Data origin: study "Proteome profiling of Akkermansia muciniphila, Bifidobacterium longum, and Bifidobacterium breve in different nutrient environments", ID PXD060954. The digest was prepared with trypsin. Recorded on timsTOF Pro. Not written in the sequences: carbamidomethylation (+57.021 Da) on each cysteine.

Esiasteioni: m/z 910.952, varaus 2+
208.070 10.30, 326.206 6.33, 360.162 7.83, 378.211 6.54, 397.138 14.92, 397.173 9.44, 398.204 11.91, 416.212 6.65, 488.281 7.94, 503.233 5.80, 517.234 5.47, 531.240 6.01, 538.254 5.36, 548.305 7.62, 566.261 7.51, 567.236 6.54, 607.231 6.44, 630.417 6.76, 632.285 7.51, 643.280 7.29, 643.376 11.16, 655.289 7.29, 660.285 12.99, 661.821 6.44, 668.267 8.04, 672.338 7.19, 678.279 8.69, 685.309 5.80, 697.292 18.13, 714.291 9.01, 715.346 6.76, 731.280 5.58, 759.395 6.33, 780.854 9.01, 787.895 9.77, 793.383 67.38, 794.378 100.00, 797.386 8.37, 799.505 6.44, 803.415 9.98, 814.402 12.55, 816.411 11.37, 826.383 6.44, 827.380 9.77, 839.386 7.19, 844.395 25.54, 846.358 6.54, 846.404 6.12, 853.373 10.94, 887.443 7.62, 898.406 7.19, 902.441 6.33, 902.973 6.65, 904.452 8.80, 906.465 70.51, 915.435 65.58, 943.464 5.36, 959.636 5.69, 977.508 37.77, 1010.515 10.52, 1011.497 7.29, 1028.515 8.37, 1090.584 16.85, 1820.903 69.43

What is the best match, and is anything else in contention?
TNSLDEAIALPTDFSAR [99%]

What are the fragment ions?
m/z 793.38: y7+
m/z 906.47: y8+
m/z 977.51: y9+
m/z 1090.58: y10+
m/z 803.42: y15++
m/z 416.21: b4+
m/z 531.24: b5+
m/z 660.29: b6+
m/z 844.40: b8+
m/z 915.44: b9+
m/z 1028.52: b10+
m/z 398.20: b4-H2O+
m/z 714.29: b7-NH3+
m/z 826.38: b8-H2O+
m/z 827.38: b8-NH3+
m/z 898.41: b9-NH3+
m/z 1010.52: b10-H2O+
m/z 1011.50: b10-NH3+
m/z 632.29: a6+
m/z 816.41: a8+
m/z 887.44: a9+
m/z 902.44: prec-NH3++
m/z 1820.90: prec+